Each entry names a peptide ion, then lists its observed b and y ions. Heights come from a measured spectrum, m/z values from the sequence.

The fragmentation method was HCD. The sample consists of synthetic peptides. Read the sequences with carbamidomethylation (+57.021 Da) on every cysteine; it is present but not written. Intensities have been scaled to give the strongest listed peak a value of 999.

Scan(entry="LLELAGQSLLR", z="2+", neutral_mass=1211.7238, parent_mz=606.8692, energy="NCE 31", masses=[175.119, 227.175, 288.203, 356.218, 401.287, 469.302, 488.319, 540.339, 597.361, 616.378, 673.399, 744.436, 857.520, 986.563, 1099.647], heights=[250, 739, 60, 549, 40, 50, 160, 30, 30, 120, 999, 989, 619, 839, 70], annotation=["y(1)", "b(2)", "y(2)", "b(3)", "y(3)", "b(4)", "y(4)", "b(5)", "b(6)", "y(5)", "y(6)", "y(7)", "y(8)", "y(9)", "y(10)"])

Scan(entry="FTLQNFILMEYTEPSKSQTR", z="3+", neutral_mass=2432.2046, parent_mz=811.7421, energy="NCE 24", masses=[175.119, 249.123, 362.207, 402.222, 466.743, 490.266, 491.257, 517.267, 598.799, 604.309, 663.320, 728.840, 751.377, 785.383, 803.437, 841.925, 864.461, 915.459, 932.480, 972.480, 1033.527, 1036.510, 1093.052, 1143.575, 1196.591, 1325.633, 1456.674, 1569.758], heights=[10, 350, 30, 80, 30, 110, 50, 30, 50, 50, 90, 210, 50, 519, 200, 609, 10, 390, 40, 999, 40, 759, 599, 110, 60, 30, 30, 20], annotation=["y(1)", "b(2)", "b(3)", "y(7)++", "y(8)++", "b(4)", "y(4)", "y(9)++", "y(10)++", "b(5)", "y(11)++", "y(12)++", "b(6)", "y(13)++", "y(7)", "y(14)++", "b(7)", "y(15)++", "y(8)", "y(16)++", "y(9)", "y(17)++", "y(18)++", "y(19)++", "y(10)", "y(11)", "y(12)", "y(13)"])

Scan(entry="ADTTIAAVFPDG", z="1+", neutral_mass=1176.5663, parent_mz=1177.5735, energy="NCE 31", masses=[288.119, 389.167, 435.187, 502.251, 573.288, 644.325, 743.393], heights=[999, 90, 539, 220, 420, 549, 170], annotation=["y(3)", "b(4)", "y(4)", "b(5)", "b(6)", "b(7)", "b(8)"])

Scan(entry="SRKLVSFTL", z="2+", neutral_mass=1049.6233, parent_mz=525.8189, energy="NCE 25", masses=[132.102, 233.150, 244.140, 372.235, 380.218, 409.748, 460.272, 467.250, 485.319, 566.318, 584.388, 671.420, 807.497, 818.488, 919.536], heights=[140, 729, 60, 30, 90, 310, 999, 50, 130, 20, 440, 210, 40, 689, 110], annotation=["y(1)", "y(2)", "b(2)", "b(3)", "y(3)", "b(7)++", "b(8)++", "y(4)", "b(4)", "y(5)", "b(5)", "b(6)", "y(7)", "b(7)", "b(8)"])

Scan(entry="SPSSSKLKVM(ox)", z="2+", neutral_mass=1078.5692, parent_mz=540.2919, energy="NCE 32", masses=[166.053, 185.092, 265.122, 272.124, 393.217, 404.733, 408.235, 448.250, 457.769, 496.776, 506.301, 574.283, 634.396, 687.367, 721.428, 808.460, 815.462, 895.492], heights=[999, 300, 130, 60, 130, 70, 50, 130, 100, 450, 140, 40, 80, 70, 130, 190, 80, 330], annotation=["y(1)", "b(2)", "y(2)", "b(3)", "y(3)", "y(7)++", "b(8)++", "y(8)++", "b(9)++", "y(9)++", "y(4)", "b(6)", "y(5)", "b(7)", "y(6)", "y(7)", "b(8)", "y(8)"])

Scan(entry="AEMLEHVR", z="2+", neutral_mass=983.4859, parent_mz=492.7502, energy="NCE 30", masses=[175.119, 201.087, 274.187, 327.190, 332.127, 392.710, 411.246, 445.212, 457.232, 540.289, 653.373, 711.313, 784.413, 810.381, 913.456], heights=[160, 629, 100, 110, 200, 470, 350, 20, 130, 659, 729, 30, 999, 20, 60], annotation=["y(1)", "b(2)", "y(2)", "y(5)++", "b(3)", "y(6)++", "y(3)", "b(4)", "y(7)++", "y(4)", "y(5)", "b(6)", "y(6)", "b(7)", "y(7)"])

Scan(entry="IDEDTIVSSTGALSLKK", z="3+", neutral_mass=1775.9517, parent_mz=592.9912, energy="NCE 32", masses=[147.113, 229.118, 275.208, 358.161, 358.737, 388.292, 409.261, 473.188, 475.324, 496.293, 545.827, 574.235, 652.893, 659.445, 687.320, 710.406, 716.466, 774.928, 817.514, 832.441, 904.546, 991.578, 1090.647, 1203.731], heights=[559, 649, 140, 70, 50, 130, 60, 50, 230, 180, 80, 260, 180, 80, 150, 120, 320, 230, 190, 420, 340, 999, 749, 80], annotation=["y(1)", "b(2)", "y(2)", "b(3)", "y(7)++", "y(3)", "y(8)++", "b(4)", "y(4)", "y(10)++", "y(11)++", "b(5)", "y(13)++", "y(6)", "b(6)", "y(14)++", "y(7)", "y(15)++", "y(8)", "y(16)++", "y(9)", "y(10)", "y(11)", "y(12)"])

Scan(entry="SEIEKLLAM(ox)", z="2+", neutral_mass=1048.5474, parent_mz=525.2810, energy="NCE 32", masses=[166.053, 217.082, 237.090, 330.166, 350.174, 417.244, 459.209, 463.258, 587.304, 591.353, 700.388, 720.396, 813.472, 833.480, 884.509], heights=[599, 999, 480, 100, 110, 110, 70, 110, 40, 330, 160, 589, 70, 559, 50], annotation=["y(1)", "b(2)", "y(2)", "b(3)", "y(3)", "y(7)++", "b(4)", "y(4)", "b(5)", "y(5)", "b(6)", "y(6)", "b(7)", "y(7)", "b(8)"])

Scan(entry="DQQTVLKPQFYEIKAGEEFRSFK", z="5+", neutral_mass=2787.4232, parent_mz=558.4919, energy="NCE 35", masses=[147.113, 244.093, 294.181, 342.695, 372.151, 381.213, 400.212, 407.216, 437.907, 473.199, 500.248, 535.275, 535.767, 537.314, 584.298, 599.814, 616.328, 656.356, 659.342, 684.383, 685.352, 702.034, 702.357, 720.878, 739.728, 772.751, 802.409, 803.413, 813.425, 875.944, 939.973, 942.468, 988.510, 999.489, 1052.547, 1070.526, 1198.621], heights=[390, 639, 50, 280, 90, 40, 40, 90, 140, 30, 190, 100, 629, 50, 60, 490, 40, 290, 999, 90, 40, 180, 330, 190, 90, 50, 230, 80, 120, 360, 100, 70, 569, 240, 60, 290, 70], annotation=["y(1)", "b(2)", "y(2)", "y(5)++", "b(3)", "y(3)", "y(10)+++", "y(6)++", "y(11)+++", "b(4)", "y(8)++", "y(13)+++", "y(9)++", "y(4)", "y(14)+++", "y(10)++", "b(16)+++", "y(11)++", "b(17)+++", "y(5)", "b(6)", "y(17)+++", "b(18)+++", "y(12)++", "y(18)+++", "y(19)+++", "y(13)++", "b(20)+++", "y(6)", "y(14)++", "y(15)++", "y(7)", "b(17)++", "y(8)", "y(17)++", "y(9)", "y(10)"])

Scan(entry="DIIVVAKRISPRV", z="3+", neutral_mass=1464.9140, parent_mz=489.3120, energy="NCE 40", masses=[118.086, 186.124, 229.118, 342.202, 370.239, 371.240, 428.280, 458.272, 463.798, 513.333, 562.867, 571.356, 619.409, 727.457, 1025.658], heights=[40, 20, 220, 40, 20, 20, 30, 40, 340, 999, 699, 60, 779, 10, 10], annotation=["y(1)", "y(3)++", "b(2)", "b(3)", "b(7)++", "y(3)", "y(7)++", "y(4)", "y(8)++", "y(9)++", "y(10)++", "y(5)", "y(11)++", "y(6)", "y(9)"])

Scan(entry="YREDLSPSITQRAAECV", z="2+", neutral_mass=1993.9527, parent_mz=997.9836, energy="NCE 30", masses=[278.117, 320.172, 449.214, 564.241, 677.325, 705.335, 723.870, 759.389, 764.357, 794.908, 833.393, 859.429, 934.441, 939.444, 948.442, 1061.526, 1134.557, 1162.574, 1231.610, 1290.632, 1318.642, 1431.726, 1546.753, 1675.796], heights=[100, 70, 60, 779, 90, 40, 120, 30, 160, 30, 30, 210, 100, 40, 999, 80, 40, 30, 230, 30, 130, 350, 30, 40], annotation=["y(2)", "b(2)", "b(3)", "b(4)", "b(5)", "y(6)", "b(12)++", "b(13)++", "b(6)", "b(14)++", "y(7)", "b(15)++", "y(8)", "b(16)++", "b(8)", "b(9)", "y(10)", "b(10)", "y(11)", "b(11)", "y(12)", "y(13)", "y(14)", "y(15)"])

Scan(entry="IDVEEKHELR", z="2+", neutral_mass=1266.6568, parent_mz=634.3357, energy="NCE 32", masses=[175.119, 229.118, 288.203, 328.187, 341.703, 406.225, 417.246, 457.229, 470.746, 520.280, 547.280, 554.305, 577.794, 586.272, 682.399, 714.367, 811.442, 940.485, 980.468, 1039.553, 1093.552, 1154.580], heights=[240, 539, 490, 160, 30, 150, 210, 100, 180, 999, 10, 739, 719, 60, 370, 20, 460, 460, 110, 200, 30, 170], annotation=["y(1)", "b(2)", "y(2)", "b(3)", "y(5)++", "y(6)++", "y(3)", "b(4)", "y(7)++", "y(8)++", "b(9)++", "y(4)", "y(9)++", "b(5)", "y(5)", "b(6)", "y(6)", "y(7)", "b(8)", "y(8)", "b(9)", "y(9)"])

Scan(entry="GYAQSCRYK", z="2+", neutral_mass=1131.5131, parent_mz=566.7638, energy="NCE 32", masses=[147.113, 221.092, 292.129, 421.203, 456.721, 466.277, 538.253, 626.308, 713.340, 841.398, 912.436], heights=[589, 739, 240, 180, 739, 110, 210, 130, 999, 629, 709], annotation=["y(1)", "b(2)", "b(3)", "y(6)++", "y(7)++", "y(3)", "y(8)++", "y(4)", "y(5)", "y(6)", "y(7)"])

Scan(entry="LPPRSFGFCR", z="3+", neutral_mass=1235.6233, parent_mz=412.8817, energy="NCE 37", masses=[175.119, 211.144, 335.150, 465.224, 482.218, 513.751, 539.240, 562.277, 686.308, 773.340], heights=[220, 40, 40, 50, 20, 999, 90, 260, 70, 240], annotation=["y(1)", "b(2)", "y(2)", "y(7)++", "y(3)", "y(8)++", "y(4)", "y(9)++", "y(5)", "y(6)"])